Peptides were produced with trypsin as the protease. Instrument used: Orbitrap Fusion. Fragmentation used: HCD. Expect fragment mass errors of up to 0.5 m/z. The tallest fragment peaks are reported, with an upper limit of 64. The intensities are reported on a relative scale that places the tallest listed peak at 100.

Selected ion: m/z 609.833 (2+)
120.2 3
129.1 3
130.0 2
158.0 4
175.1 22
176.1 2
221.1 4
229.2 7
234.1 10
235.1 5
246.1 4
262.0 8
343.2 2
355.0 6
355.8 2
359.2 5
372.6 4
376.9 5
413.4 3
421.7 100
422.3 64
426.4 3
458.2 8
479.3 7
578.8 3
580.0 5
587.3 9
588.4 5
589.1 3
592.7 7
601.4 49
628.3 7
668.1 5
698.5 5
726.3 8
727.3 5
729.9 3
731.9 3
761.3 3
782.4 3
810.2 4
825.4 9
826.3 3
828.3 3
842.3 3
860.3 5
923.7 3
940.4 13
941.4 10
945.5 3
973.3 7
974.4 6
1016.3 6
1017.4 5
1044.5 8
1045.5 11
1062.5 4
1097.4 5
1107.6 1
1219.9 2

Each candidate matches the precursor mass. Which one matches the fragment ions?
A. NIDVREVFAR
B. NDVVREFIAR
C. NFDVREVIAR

Final answer: C, NFDVREVIAR. b and y ions matched: 8 for A, 6 for B and 15 for C.

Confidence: secure, 99%
Marked peaks: y7 2+ at 421.7, y1 at 175.1, y8-NH3 at 940.4, a2 at 234.1, y5 at 587.3, y7-NH3 at 825.4, b2 at 262.0, b9 at 1044.5, y6-NH3 at 726.3, b8 at 973.3, y8 2+ at 479.3, b7 at 860.3, b3 at 376.9, y3 at 359.2, y1-NH3 at 158.0, y2 at 246.1, b7-H2O at 842.3, y7-NH3 M+1 at 826.3, a8 at 945.5, b6 at 761.3